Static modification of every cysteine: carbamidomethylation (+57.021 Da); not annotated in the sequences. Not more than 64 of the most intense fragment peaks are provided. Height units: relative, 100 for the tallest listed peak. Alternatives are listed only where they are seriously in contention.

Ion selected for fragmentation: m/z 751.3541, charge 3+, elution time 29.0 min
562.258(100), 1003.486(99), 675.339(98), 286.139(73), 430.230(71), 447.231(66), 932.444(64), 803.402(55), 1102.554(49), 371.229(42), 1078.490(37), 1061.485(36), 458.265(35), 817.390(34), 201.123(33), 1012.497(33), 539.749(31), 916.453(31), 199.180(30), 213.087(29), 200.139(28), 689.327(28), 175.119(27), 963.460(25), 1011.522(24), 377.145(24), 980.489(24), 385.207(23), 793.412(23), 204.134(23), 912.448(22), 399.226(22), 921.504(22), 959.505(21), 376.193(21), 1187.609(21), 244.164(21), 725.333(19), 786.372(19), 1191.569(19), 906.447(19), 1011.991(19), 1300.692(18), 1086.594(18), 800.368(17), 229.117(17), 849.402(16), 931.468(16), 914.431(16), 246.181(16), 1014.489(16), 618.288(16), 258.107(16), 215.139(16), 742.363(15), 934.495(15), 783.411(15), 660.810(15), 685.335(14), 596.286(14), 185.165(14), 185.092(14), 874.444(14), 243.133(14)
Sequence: KKIEM[Oxidation]DMADLEEQLDASNR
Reliability: tentative
Other possibilities: KKIEMDM[Oxidation]ADLEEQLDASNR (tentative)
Positional isomers that this scan does not fully resolve.
Measured neutral mass: 2251.040 Da
Fragment assignments for the leading candidate: 175.119 is y1 | 371.229 is KIE internal | 376.193 is y3 | 447.231 is y4 | 539.749 is b9 2+ | 562.258 is y5 | 596.286 is b10 2+ | 660.810 is b11 2+ | 675.339 is y6 | 725.333 is b12 2+ | 786.372 is y7-NH3 | 803.402 is y7 | 914.431 is y8-H2O | 932.444 is y8 | 963.460 is b8 | 1014.489 is b9-CH4SO | 1061.485 is y9 | 1078.490 is b9 | 1191.569 is b10

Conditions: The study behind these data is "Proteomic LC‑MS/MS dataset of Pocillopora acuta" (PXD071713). The sample was obtained from Pocillopora acuta. The proteins had been digested by trypsin. Note that the data were acquired on Q Exactive HF with HCD fragmentation.